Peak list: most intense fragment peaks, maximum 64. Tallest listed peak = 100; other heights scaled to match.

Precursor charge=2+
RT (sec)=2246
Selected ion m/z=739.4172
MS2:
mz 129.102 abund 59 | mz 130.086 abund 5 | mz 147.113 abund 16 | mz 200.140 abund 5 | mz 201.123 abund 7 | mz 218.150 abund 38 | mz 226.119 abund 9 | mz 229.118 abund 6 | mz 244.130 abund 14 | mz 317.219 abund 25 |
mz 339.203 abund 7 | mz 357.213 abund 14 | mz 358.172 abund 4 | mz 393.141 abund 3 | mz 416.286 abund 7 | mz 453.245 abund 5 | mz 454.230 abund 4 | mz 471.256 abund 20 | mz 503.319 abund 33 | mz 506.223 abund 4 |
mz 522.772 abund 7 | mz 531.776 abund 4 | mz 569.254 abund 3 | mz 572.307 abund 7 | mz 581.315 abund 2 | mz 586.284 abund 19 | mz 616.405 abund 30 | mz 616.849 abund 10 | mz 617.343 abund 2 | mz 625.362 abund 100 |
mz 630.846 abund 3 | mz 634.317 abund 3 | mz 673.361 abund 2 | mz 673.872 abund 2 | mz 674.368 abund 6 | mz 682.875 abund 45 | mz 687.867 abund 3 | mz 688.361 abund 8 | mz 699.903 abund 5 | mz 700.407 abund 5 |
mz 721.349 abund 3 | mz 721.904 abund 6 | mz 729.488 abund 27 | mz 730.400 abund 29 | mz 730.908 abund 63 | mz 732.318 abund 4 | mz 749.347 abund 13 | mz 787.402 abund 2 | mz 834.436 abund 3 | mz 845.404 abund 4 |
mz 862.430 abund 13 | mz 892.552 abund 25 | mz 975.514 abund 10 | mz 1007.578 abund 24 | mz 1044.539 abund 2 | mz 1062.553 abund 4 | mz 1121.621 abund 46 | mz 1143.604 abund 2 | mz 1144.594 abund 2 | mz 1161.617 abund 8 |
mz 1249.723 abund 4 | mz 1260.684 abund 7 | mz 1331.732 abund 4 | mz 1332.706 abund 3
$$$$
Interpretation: LDKNDYIISVVAK (99%)
Molecular formula: C67H112N16O21; Bond coverage: 12 of 12
Fragment assignments: y1 = 147.113, y2 = 218.150, y3 = 317.219, y4 = 416.286, y5 = 503.319, y6 = 616.405, y7 = 729.488, y8 = 892.552, y9 = 1007.578, y10 = 1121.621, y11 = 1249.723, y11++ = 625.362, y12++ = 682.875, b2 = 229.118, b3 = 357.213, b4 = 471.256, b5 = 586.284, b6 = 749.347, b7 = 862.430, b8 = 975.514, b9 = 1062.553, b9++ = 531.776, b10 = 1161.617, b10++ = 581.315, b11 = 1260.684, b11++ = 630.846, b12 = 1331.732, y1-H2O = 129.102, y1-NH3 = 130.086, y2-H2O = 200.140, y11-NH3++ = 616.849, y12-H2O++ = 673.872, y12-NH3++ = 674.368, b3-H2O = 339.203, b4-H2O = 453.245, b4-NH3 = 454.230, b5-NH3 = 569.254, b6-NH3 = 732.318, b7-NH3 = 845.404, b9-H2O = 1044.539, b9-H2O++ = 522.772, b10-H2O = 1143.604, b10-NH3 = 1144.594, b10-H2O++ = 572.307, a2 = 201.123, a6 = 721.349, a7 = 834.436, precursor-NH3++ = 730.908, internal-DK = 244.130, internal-DKN = 358.172, internal-NDY = 393.141, internal-NDYI = 506.223

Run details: Recorded for this sample: run type: standard. The spectra were recorded with HCD fragmentation. The sample consists of synthetic peptides.